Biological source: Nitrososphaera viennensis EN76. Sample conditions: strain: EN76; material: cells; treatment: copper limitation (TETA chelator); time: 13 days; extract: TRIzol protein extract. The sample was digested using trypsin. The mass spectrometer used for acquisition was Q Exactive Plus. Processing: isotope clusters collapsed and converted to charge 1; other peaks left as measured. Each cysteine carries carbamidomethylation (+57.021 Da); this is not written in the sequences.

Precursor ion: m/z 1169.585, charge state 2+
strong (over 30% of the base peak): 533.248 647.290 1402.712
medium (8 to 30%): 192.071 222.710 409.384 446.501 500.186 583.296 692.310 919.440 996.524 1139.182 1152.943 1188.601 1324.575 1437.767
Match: GVGYNFAQVLTQSLNVNPNM[Oxidation]R
Reliability: 60%
Precursor neutral mass: 2337.155 Da
Ions assigned:
533.248,y4
647.290,y5 +N
1188.601,y10
1402.712,y12 +LT
583.296,y5-CH4SO
996.524,y9-CH4SO
692.310,b7-NH3
919.440,b9-NH3